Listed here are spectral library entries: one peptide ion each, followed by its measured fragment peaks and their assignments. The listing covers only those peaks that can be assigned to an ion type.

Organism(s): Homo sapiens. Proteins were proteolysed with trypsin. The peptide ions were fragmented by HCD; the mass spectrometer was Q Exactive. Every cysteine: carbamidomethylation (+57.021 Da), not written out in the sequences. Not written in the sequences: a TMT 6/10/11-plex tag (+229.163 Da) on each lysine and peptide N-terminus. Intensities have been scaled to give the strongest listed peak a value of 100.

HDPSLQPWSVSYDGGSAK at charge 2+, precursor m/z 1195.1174
230.171 48 whole tag
339.234 7 a1
367.230 20 b1
376.276 19 y1
447.313 7 y2
482.257 100 b2
534.348 3 y3
591.363 3 y4
638.346 2 a4
648.391 41 y5
666.338 8 b4
680.347 3 b10-NH3²⁺
763.427 17 y6
779.429 13 b5
907.485 33 b6
926.469 7 y7
1013.515 20 y8
1112.570 2 y9
1186.094 3 precursor-H2O²⁺
1186.612 3 precursor-NH3²⁺
1199.616 12 y10
1358.700 2 b10-H2O
1385.684 2 y11
1464.734 3 y12-H2O
1465.701 2 y12-NH3
1482.744 30 y12
1593.771 2 y13-NH3
1741.807 5 b13
1907.982 11 y16
Chance of being right: 99%

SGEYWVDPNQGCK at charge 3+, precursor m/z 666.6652
102.055 18 imm. E
136.076 15 imm. Y
159.092 40 imm. W
230.170 100 whole tag
317.202 10 b1
340.161 7 int PNQ
376.276 67 y1
466.744 7 y6²⁺
475.271 10 a3
503.267 43 b3
536.306 20 y2
593.328 51 y3
704.359 14 y4-NH3
721.390 16 y4
824.413 21 a5
835.428 11 y5
852.408 38 b5
915.455 10 y6-NH3
932.481 18 y6
951.479 10 b6
1066.503 32 b7
Chance of being right: 99%

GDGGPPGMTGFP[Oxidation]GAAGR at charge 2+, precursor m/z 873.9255
112.088 12 imm. R-NH3
120.081 16 imm. F
158.093 6 y1-NH3
171.077 11 int P[Oxidation]G
175.120 24 y1
215.116 6 y2-NH3
230.171 65 whole tag
232.141 4 y2
242.115 17 int P[Oxidation]GA
259.198 5 a1
286.153 4 y3-NH3
287.193 14 b1
313.153 14 int P[Oxidation]GAA
357.190 4 y4-NH3
402.220 100 b2
431.242 5 y5
459.241 29 b3
488.265 20 a4
510.236 6 y11-H2O²⁺
516.263 67 b4
527.260 29 y6-NH3
544.284 41 y6
613.315 25 b5
616.300 15 y13²⁺
691.356 10 y7
748.373 21 y8
767.389 29 b7
849.423 18 y9
864.925 18 precursor-H2O²⁺
870.431 13 a8
898.435 22 b8
980.468 5 y10
999.479 15 b9
1037.480 14 y11
1056.499 25 b10
1134.535 32 y12
1175.580 21 a11
1203.576 38 b11
1231.589 38 y13
1288.607 15 y14
1345.639 99 y15
1460.648 5 y16
Chance of being right: 99%

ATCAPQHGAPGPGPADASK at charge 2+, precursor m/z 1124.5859
110.072 11 imm. H
230.170 62 whole tag
301.209 9 b1
376.279 26 y1
402.256 12 b2
463.316 7 y2
491.237 11 int PQHGA
534.348 100 y3
562.284 62 b3
605.330 29 a4
633.322 85 b4
649.378 21 y4
808.422 6 y15²⁺
808.923 9 y15²⁺ isotope
817.469 11 y6
830.440 12 a6
858.436 50 b6
874.480 8 y7
967.496 28 a7
971.535 54 y8
995.492 44 b7
1028.560 23 y9
1052.513 56 b8
1107.596 23 y10-H2O
1115.590 22 precursor-H2O²⁺
1196.643 11 y11
1253.673 38 y12
1390.702 19 y13
1615.822 25 y15
Chance of being right: 99%

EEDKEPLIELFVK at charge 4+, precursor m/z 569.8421
102.055 10 imm. E
120.081 56 imm. F
183.150 4 int PL-CO
211.144 3 int PL
215.139 7 int IE-CO
230.171 22 whole tag
233.166 5 int LF-CO
243.134 6 int IE
261.160 2 int LF
359.213 3 b1
376.277 81 y1
475.345 69 y2
480.774 14 b4²⁺
487.309 2 int KE
488.256 3 b2
536.290 3 b5-H2O²⁺
545.296 65 b5²⁺
593.823 27 b6²⁺
603.283 14 b3
622.414 47 y3
641.355 2 b7-H2O²⁺
650.365 100 b7²⁺
697.443 2 int KEPL
706.908 33 b8²⁺
735.499 13 y4
771.429 61 b9²⁺
827.971 6 b10²⁺
864.541 5 y5
1089.590 4 b5
Chance of being right: 99%

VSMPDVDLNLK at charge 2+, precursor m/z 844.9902
230.171 100 whole tag
301.244 17 a1
329.239 19 b1
376.276 34 y1
416.272 25 b2
427.184 4 int PDVD
489.362 9 y2
519.318 9 a3
547.312 21 b3
603.413 7 y3
716.495 14 y4
759.391 14 b5
831.523 5 y5
836.479 4 precursor-NH3²⁺
836.976 5 precursor-NH3²⁺ isotope
930.584 9 y6
973.482 14 b7
1142.664 18 y8
1200.610 5 b9
1313.688 4 b10
1360.732 8 y10
Chance of being right: 99%